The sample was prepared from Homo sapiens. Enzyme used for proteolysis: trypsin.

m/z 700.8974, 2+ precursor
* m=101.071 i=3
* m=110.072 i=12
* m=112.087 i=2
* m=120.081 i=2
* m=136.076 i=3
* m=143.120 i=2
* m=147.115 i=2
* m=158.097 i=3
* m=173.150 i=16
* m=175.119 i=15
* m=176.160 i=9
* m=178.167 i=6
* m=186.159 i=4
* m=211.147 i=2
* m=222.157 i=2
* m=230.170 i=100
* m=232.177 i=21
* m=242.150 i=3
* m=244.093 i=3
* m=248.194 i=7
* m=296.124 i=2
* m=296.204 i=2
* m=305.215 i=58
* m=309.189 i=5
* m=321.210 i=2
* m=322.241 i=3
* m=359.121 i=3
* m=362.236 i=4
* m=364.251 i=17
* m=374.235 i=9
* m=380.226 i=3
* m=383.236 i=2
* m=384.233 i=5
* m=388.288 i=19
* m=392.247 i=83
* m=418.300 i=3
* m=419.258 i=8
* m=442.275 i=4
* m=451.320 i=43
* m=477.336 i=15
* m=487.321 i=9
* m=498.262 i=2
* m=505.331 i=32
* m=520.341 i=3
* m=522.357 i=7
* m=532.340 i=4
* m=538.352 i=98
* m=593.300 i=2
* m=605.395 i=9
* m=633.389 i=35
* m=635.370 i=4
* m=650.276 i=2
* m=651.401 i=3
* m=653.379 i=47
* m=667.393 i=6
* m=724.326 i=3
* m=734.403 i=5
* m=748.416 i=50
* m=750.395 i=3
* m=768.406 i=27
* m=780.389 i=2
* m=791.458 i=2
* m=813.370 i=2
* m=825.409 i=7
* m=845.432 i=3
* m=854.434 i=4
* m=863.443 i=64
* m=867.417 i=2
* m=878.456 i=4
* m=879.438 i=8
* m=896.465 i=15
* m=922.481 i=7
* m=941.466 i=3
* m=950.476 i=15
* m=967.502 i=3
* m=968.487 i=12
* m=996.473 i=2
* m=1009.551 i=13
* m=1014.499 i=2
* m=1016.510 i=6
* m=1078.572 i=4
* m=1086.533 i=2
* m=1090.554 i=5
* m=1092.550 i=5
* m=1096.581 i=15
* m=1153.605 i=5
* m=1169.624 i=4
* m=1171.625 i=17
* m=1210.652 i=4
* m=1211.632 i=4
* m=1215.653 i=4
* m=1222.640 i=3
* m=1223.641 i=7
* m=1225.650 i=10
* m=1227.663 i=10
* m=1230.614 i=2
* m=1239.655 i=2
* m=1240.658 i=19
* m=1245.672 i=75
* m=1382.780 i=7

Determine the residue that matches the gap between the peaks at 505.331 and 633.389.
For a gap of 128.058, the match is glutamine (Q), with residue mass 128.059.

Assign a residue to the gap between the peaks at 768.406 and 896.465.
Observed 128.059, residue mass 128.059, matched to glutamine (Q).

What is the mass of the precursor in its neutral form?
1399.780 Da, where the mass equals 2 times (m/z − 1.00728).

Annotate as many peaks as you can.
538.352 -> y2 | 392.247 -> b1 | 863.443 -> b5 | 305.215 -> intact tag | 748.416 -> b4 | 653.379 -> y3 | 451.320 -> y1 | 633.389 -> b3 | 505.331 -> b2 | 768.406 -> y4 | 364.251 -> a1 | 477.336 -> a2 | 950.476 -> b6 | 896.465 -> y5 | 1009.551 -> y6 | 487.321 -> b2-H2O | 605.395 -> a3 | 879.438 -> y5-NH3 | 922.481 -> a6 | 878.456 -> y5-H2O | 635.370 -> y3-H2O | 101.071 -> immonium Q | 242.150 -> int LQ | 359.121 -> int QDD | 244.093 -> int QD | 845.432 -> b5-H2O | 520.341 -> y2-H2O | 750.395 -> y4-H2O

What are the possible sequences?
[TMTpro]-SLQDDSK[TMTpro] (confidence 99%)

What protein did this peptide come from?
Bridge-like lipid transfer protein family member 2 (BLTP2, Q14667), residues 1841 to 1847.

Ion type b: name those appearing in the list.
b1, b2, b3, b4, b5 and b6.